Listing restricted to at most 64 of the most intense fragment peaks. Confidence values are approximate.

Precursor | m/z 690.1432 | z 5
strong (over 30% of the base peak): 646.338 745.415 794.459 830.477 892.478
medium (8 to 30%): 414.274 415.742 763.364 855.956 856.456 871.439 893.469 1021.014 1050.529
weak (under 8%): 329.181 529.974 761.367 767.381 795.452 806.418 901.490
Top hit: TTGFDAVAAEGGSAAVEAVGAAHNAGISAFVGEELAK as its M+1 isotope, 0.50 / TTGFDAVAAEGGSAAVEAVGAAHDAGISAFVGEELAK, 0.05 / other, 0.45
Neutral mass: 3445.680 Da (M+1 peak)
Identified fragments, taking the likeliest candidate: 329.181 int SAAV, 646.338 y6, 745.415 y7, 763.364 b8, 871.439 y18++, 892.478 y8, 1021.014 y21++, 1050.529 y10

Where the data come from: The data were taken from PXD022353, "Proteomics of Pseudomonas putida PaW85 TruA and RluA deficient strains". The sample originates from Pseudomonas putida KT2440. Conditions of this sample: strain: PaW85 (KT2440 isogenic); material: whole cells; genotype: truA deletion; medium: M9 glucose + casamino acids; time: mid-log phase. Enzyme used for proteolysis: trypsin. The instrument in this experiment was LTQ Orbitrap XL.